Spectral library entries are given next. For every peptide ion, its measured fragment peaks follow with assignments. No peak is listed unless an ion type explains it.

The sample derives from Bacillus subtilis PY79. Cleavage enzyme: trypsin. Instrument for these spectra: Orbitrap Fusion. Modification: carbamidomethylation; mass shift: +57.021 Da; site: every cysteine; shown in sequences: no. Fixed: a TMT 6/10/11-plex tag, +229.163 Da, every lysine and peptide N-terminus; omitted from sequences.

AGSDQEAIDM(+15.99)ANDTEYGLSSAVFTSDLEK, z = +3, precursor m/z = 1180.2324
120.081  0.040 Imm-F
136.076  0.076 Imm-Y
171.113  0.020 int. GL
199.071  0.025 int. DT-H2O
201.124  0.020 int. LS
213.087  0.022 int. TE-H2O
217.082  0.028 int. DT
221.092  0.024 int. YG
229.118  0.018 int. ID
230.078  0.031 int. ND
230.170  0.344 tag ion
231.098  0.026 int. TE
258.145  0.030 int. GLS
263.070  0.099 int. DM(+15.99)
273.213  0.019 a1+
300.156  0.029 int. AID
301.207  0.046 b1+
304.113  0.019 int. TSD
313.116  0.025 int. SDQ-H2O
331.125  0.025 int. SDQ
334.107  0.033 int. DM(+15.99)A
358.229  0.022 b2+
376.152  0.032 int. IDM(+15.99)
376.276  0.422 y1+
417.263  0.019 a3+
445.260  0.030 b3+
447.193  0.017 int. AIDM(+15.99)
448.152  0.031 int. DM(+15.99)AN
505.319  0.248 y2+
560.289  0.376 b4+
618.404  0.374 y3+
660.353  0.033 a5+
688.348  0.198 b5+
733.432  0.180 y4+
789.396  0.137 a6+
802.452  0.023 y5-H2O+
817.391  0.767 b6+
820.464  0.303 y5+
860.434  0.096 a7+
870.416  0.025 b7-H2O+
871.408  0.024 b7-NH3+
888.428  1.000 b7+
921.512  0.386 y6+
973.516  0.183 a8+
983.505  0.048 b8-H2O+
1001.513  0.664 b8+
1050.572  0.050 y7-H2O+
1068.580  0.620 y7+
1098.532  0.039 b9-H2O+
1116.541  0.445 b9+
1167.650  0.271 y8+
1199.574  0.059 b10-CH4SO+
1238.683  0.097 y9+
1263.578  0.241 b10+
1325.715  0.097 y10+
1334.608  0.096 b11+
1412.755  0.120 y11+
Conf.: almost certain

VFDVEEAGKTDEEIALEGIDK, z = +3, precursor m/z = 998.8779
230.171  1.000 tag ion
301.244  0.248 a1+
329.239  0.270 b1+
376.276  0.518 y1+
448.313  0.035 a2+
476.308  0.094 b2+
491.304  0.173 y2+
591.335  0.598 b3+
604.388  0.046 y3+
661.409  0.333 y4+
690.404  0.126 b4+
772.442  0.055 y5-H2O+
790.452  0.183 y5+
819.446  0.165 b5+
903.535  0.169 y6+
920.490  0.045 a6+
948.488  0.179 b6+
974.572  0.197 y7+
993.207  0.033 parent-NH3+++
1019.526  0.073 b7+
1038.039  0.021 b15-NH3++
1076.547  0.047 b8+
1087.658  0.069 y8+
1144.605  0.028 y17-NH3++
1216.700  0.029 y9+
1345.740  0.078 y10+
1405.807  0.053 a9+
1433.805  0.114 b9+
1534.854  0.029 b10+
1649.880  0.401 b11+
1750.924  0.028 a12+
1778.918  0.122 b12+
1879.969  0.211 a13+
1889.959  0.062 b13-H2O+
1907.965  0.562 b13+
1976.094  0.050 y14+
1993.055  0.095 a14+
2021.048  0.257 b14+
2047.123  0.090 y15+
2092.084  0.278 b15+
2205.169  0.045 b16+
2334.208  0.081 b17+
2386.271  0.030 y18-H2O+
2404.287  0.089 y18+
2666.375  0.093 y20+
Conf.: almost certain

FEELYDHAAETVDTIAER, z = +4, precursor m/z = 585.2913
102.055  0.026 Imm-E
110.072  0.273 Imm-H
120.081  0.029 Imm-F
136.076  0.077 Imm-Y
143.082  0.016 int. AA
158.093  0.036 y1-NH3+
173.092  0.029 int. AE-CO
175.119  0.232 y1+
187.145  0.055 int. TI-CO
189.087  0.028 int. DT-CO
201.088  0.048 int. AE
209.104  0.031 int. HA
215.139  0.017 int. TI
217.083  0.022 int. DT
230.171  0.081 tag ion
279.098  0.024 int. YD
287.136  0.034 y2-NH3+
304.162  0.058 y2+
324.131  0.019 int. DHA
358.173  0.053 y3-NH3+
375.200  0.495 y3+
377.240  0.030 b1+
488.284  0.235 y4+
506.283  0.074 b2+
589.332  0.246 y5+
607.331  0.025 a3+
635.326  0.198 b3+
686.349  0.159 y6-H2O+
704.359  0.408 y6+
730.402  0.033 b4-H2O+
748.410  0.212 b4+
785.417  0.022 y7-H2O+
883.481  0.018 a5+
911.473  0.139 b5+
1026.500  1.000 b6+
1135.559  0.349 a7+
1145.550  0.054 b7-H2O+
1163.560  0.934 b7+
1206.602  0.106 a8+
1216.586  0.073 b8-H2O+
1234.606  0.714 b8+
1277.637  0.024 a9+
1287.627  0.040 b9-H2O+
1305.634  0.504 b9+
1416.670  0.017 b10-H2O+
1517.715  0.481 b11-H2O+
1535.719  0.158 b11+
1749.821  0.098 b13+
1832.859  0.018 y16+
Conf.: almost certain

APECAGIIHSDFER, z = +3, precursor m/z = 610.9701
102.055  0.035 Imm-E
110.072  0.316 Imm-H
120.081  0.069 Imm-F
133.043  0.060 Imm-C(cam)
158.093  0.030 y1-NH3+
175.120  0.203 y1+
199.108  0.025 int. PE-CO
223.156  0.022 int. IH-CO
225.099  0.047 int. HS
227.103  0.041 int. PE
230.171  0.240 tag ion
249.124  0.021 int. FE-CO
251.151  0.054 int. IH
273.213  0.060 a1+
277.119  0.036 int. FE
287.136  0.018 y2-NH3+
289.098  0.023 int. CAG
301.208  0.214 b1+
304.163  0.018 y2+
340.127  0.038 int. HSD
350.136  0.021 int. SDF
387.135  0.033 int. PEC
434.206  0.031 y3-NH3+
451.232  0.312 y3+
487.196  0.029 int. HSDF
499.310  0.066 a3+
515.194  0.034 int. PECAG
527.305  0.293 b3+
549.235  0.020 y4-NH3+
566.260  0.087 y4+
628.278  0.019 int. PECAGI
635.281  0.020 y5-H2O+
653.292  0.486 y5+
659.341  0.069 a4+
687.336  0.272 b4+
730.380  0.069 a5+
758.373  0.170 b5+
772.341  0.125 y6-H2O+
773.327  0.059 y6-NH3+
787.400  0.064 a6+
790.350  0.757 y6+
815.395  1.000 b6+
886.412  0.025 y7-NH3+
900.484  0.241 a7+
903.435  0.338 y7+
928.479  0.324 b7+
1016.518  0.054 y8+
1041.563  0.089 b8+
1073.540  0.115 y9+
1144.578  0.068 y10+
1304.605  0.035 y11+
Conf.: almost certain

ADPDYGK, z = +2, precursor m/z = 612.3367
136.076  0.113 Imm-Y
230.170  1.000 tag ion
273.213  0.121 a1+
301.207  0.143 b1+
376.276  0.318 y1+
416.235  0.744 b2+
433.298  0.154 y2+
485.292  0.038 a3+
596.361  0.319 y3+
628.316  0.206 b4+
711.393  0.079 y4+
808.441  0.739 y5+
923.466  0.066 y6+
Conf.: almost certain